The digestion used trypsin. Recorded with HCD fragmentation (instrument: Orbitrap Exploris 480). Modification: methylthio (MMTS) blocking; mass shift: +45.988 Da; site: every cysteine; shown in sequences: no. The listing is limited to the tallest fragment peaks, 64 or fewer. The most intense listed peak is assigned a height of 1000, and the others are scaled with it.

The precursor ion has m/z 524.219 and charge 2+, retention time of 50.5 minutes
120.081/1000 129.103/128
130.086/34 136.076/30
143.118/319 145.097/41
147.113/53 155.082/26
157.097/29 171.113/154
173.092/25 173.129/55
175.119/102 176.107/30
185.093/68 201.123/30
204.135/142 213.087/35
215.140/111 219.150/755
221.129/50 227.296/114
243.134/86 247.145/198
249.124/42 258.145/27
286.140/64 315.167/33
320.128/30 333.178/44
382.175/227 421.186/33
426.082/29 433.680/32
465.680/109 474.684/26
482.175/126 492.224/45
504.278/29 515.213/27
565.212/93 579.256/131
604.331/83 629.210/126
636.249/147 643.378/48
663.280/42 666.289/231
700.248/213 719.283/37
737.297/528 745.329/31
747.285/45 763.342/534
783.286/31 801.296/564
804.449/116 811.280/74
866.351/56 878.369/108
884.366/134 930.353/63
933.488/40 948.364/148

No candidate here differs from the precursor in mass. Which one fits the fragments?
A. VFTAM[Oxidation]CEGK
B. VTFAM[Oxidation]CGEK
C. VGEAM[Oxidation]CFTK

Answer: A, VFTAM[Oxidation]CEGK. Count of matched b and y ions: 10 for A, 8 for B and 5 for C.

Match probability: 99%
Annotation: 120.081 imm F | 129.103 y(1)-H2O | 130.086 y(1)-NH3 | 145.097 internal-TA-CO | 147.113 y(1) | 155.082 internal-TA-H2O | 173.092 internal-TA | 204.135 y(2) | 219.150 a(2) | 221.129 internal-FT-CO | 247.145 b(2) | 249.124 internal-FT | 315.167 y(3)-H2O | 320.128 internal-TAM[Oxidation] | 333.178 y(3) | 426.082 internal-M[Oxidation]CE | 465.680 y(8)-H2O++ | 474.684 y(8)++ | 482.175 y(4) | 492.224 precursor-CH4SO++ | 515.213 precursor-H2O++ | 565.212 y(5)-CH4SO | 629.210 y(5) | 636.249 y(6)-CH4SO | 700.248 y(6) | 737.297 y(7)-CH4SO | 783.286 y(7)-H2O | 801.296 y(7) | 884.366 y(8)-CH4SO | 930.353 y(8)-H2O | 948.364 y(8)